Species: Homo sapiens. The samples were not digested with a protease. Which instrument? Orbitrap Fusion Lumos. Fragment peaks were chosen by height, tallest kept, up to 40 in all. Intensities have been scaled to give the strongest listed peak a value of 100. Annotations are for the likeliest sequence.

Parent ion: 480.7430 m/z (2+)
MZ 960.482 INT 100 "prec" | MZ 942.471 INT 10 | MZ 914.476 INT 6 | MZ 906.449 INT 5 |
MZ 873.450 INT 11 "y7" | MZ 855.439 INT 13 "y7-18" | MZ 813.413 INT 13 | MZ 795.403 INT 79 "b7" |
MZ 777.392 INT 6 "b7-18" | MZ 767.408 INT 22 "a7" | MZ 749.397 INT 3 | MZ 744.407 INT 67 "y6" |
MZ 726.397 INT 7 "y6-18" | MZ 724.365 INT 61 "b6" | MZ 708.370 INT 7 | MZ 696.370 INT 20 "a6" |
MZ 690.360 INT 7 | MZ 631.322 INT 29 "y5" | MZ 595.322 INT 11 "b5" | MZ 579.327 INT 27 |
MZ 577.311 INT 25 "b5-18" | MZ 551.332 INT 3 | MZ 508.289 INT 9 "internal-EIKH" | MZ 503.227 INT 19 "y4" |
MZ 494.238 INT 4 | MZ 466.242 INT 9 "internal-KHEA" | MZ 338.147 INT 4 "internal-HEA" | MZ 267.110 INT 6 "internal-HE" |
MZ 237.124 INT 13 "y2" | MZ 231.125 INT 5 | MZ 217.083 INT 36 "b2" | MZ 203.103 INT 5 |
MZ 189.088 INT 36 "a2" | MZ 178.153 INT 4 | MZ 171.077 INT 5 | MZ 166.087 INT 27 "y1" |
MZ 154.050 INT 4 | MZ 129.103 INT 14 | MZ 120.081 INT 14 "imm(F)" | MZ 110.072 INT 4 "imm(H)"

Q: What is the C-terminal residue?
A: Phenylalanine (F)

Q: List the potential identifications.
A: SEIKHEAF
Probability: 99%